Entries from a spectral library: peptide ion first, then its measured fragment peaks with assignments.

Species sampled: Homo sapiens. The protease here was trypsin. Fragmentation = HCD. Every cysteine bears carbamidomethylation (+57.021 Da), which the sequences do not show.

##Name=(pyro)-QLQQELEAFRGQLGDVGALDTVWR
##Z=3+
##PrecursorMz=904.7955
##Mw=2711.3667
pk 101.072 44.2 = imm. Q
pk 110.072 13.4
pk 120.081 56.2 = imm. F
pk 129.066 18.8 = internal GA
pk 129.103 33.5
pk 136.076 28.0
pk 175.119 54.4 = y1
pk 185.129 13.2 = internal AL
pk 197.129 39.0 = a2
pk 225.123 30.6 = b2
pk 240.098 32.1 = internal QE-H2O
pk 242.150 13.7 = internal LQ
pk 257.124 16.8 = internal QQ
pk 258.108 45.1 = internal QE
pk 344.171 24.9 = y2-NH3
pk 353.182 100.0 = b3
pk 361.198 20.1 = y2
pk 369.139 21.2
pk 370.211 16.8 = internal LQQ
pk 481.241 38.1 = b4
pk 482.236 14.6
pk 561.316 80.7 = y4
pk 610.284 63.6 = b5
pk 676.343 29.3 = y5
pk 774.395 16.0
pk 789.431 23.1 = y6
pk 821.937 21.1 = y15^2+
pk 845.428 21.2
pk 860.465 20.3 = y7
pk 895.478 16.9 = y16^2+
pk 917.485 81.2 = y8
pk 930.992 36.0 = y17^2+
pk 974.471 19.9
pk 995.510 21.8 = y18^2+
pk 996.016 29.0 = y18^2+ 13C
pk 1016.553 44.8 = y9
pk 1052.056 34.1 = y19^2+
pk 1087.542 14.4
pk 1188.609 22.8 = y11
pk 1301.675 13.2 = y12
//
Confidence: very strong, 99%

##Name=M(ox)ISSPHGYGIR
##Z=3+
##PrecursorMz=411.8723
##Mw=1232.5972
pk 110.072 37.6 = imm. H
pk 120.081 5.8
pk 129.102 12.2
pk 136.076 29.8 = imm. Y
pk 141.102 7.2
pk 169.133 19.1
pk 175.119 23.4 = y1
pk 201.123 5.7 = internal IS
pk 203.139 50.0
pk 209.140 6.1
pk 233.132 29.0 = a2
pk 235.119 6.9 = internal PH
pk 237.135 19.9
pk 289.158 13.8
pk 295.012 50.0
pk 305.992 24.1
pk 327.076 23.5
pk 337.023 10.7
pk 345.225 15.7 = y3
pk 351.687 26.8 = y6^2+
pk 356.680 26.0
pk 366.188 14.8
pk 369.126 15.7
pk 371.193 11.3 = b4-CH4SO
pk 390.540 48.8 = p-CH4SO^3+
pk 391.209 20.4
pk 400.213 33.9 = y7^2+
pk 436.228 12.4
pk 469.234 18.3
pk 474.239 11.7
pk 483.235 6.6
pk 487.245 24.0 = y9^2+
pk 508.288 15.4 = y4
pk 548.782 17.3
pk 565.309 100.0 = y5
pk 593.340 12.2
pk 656.311 12.3
pk 702.370 19.8 = y6
pk 799.422 21.4 = y7
pk 983.460 5.8
//
Confidence: very strong, 99%

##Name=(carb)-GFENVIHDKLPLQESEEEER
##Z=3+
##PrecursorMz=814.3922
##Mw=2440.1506
pk 175.119 17.7 = y1
pk 183.149 15.6 = internal LP-CO
pk 211.144 13.5 = internal LP
pk 248.103 29.0 = b2
pk 304.162 31.6 = y2
pk 339.202 18.1 = internal PLQ
pk 377.145 23.0 = b3
pk 442.240 27.4
pk 491.188 34.0 = b4
pk 494.272 16.1 = internal IHDK
pk 562.248 14.6 = y4
pk 590.252 41.2 = b5
pk 598.807 16.2 = b10^2+
pk 623.283 100.0 = y10^2+
pk 679.825 14.7 = y11^2+
pk 689.012 14.5 = y17^3+
pk 699.877 78.3
pk 766.747 31.3
pk 778.319 51.6 = y6
pk 781.421 49.3
pk 787.431 12.6
pk 800.056 67.4
pk 808.078 14.9
pk 808.399 19.6
pk 808.717 99.7 = p-NH3^3+
pk 869.916 56.0 = y14^2+
pk 907.363 54.6 = y7
pk 926.459 61.2 = y15^2+
pk 950.011 15.1
pk 950.513 42.9
pk 951.013 69.8
pk 975.988 15.8 = y16^2+
pk 1033.018 19.1 = y17^2+
pk 1035.422 61.9 = y8
pk 1083.522 19.2 = b9
pk 1148.504 20.8 = y9
pk 1178.596 12.9 = b10-H2O
pk 1179.590 21.1
pk 1196.605 36.1 = b10
pk 1245.560 92.8 = y10
//
Confidence: very strong, 99%